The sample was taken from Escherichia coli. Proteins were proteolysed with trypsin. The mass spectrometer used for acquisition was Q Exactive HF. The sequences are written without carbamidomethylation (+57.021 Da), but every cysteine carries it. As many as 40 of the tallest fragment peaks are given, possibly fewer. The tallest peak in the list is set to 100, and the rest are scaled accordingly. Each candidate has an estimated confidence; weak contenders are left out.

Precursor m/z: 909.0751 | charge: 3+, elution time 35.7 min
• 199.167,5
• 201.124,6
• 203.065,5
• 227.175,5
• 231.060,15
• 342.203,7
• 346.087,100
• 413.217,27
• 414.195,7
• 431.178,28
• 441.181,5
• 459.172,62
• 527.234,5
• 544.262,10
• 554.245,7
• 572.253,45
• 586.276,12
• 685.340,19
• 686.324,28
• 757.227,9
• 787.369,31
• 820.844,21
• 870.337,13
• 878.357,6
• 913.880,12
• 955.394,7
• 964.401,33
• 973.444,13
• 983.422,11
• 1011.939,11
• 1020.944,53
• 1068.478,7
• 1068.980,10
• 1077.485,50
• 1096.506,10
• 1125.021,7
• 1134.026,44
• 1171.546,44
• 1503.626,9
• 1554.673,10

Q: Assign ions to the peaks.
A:
* 686.32 = y6
* 787.37 = y7
* 973.44 = y8
* 1171.55 = y10
* 586.28 = y10^2
* 1503.63 = y13
* 820.84 = y14^2
* 878.36 = y15^2
* 913.88 = y16^2
* 964.40 = y17^2
* 1020.94 = y18^2
* 1077.49 = y19^2
* 1134.03 = y20^2
* 231.06 = b2
* 346.09 = b3
* 459.17 = b4
* 572.25 = b5
* 685.34 = b6
* 1554.67 = b14
* 955.39 = y17-H2O^2
* 1011.94 = y18-H2O^2
* 1068.48 = y19-H2O^2
* 1068.98 = y19-NH3^2
* 1125.02 = y20-H2O^2
* 554.25 = b5-H2O
* 203.07 = a2
* 431.18 = a4
* 544.26 = a5
* 227.18 = IL internal
* 342.20 = DIL internal

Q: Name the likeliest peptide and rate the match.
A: {"DDDILILTADHGCDPTWTGTDHTR": 0.99}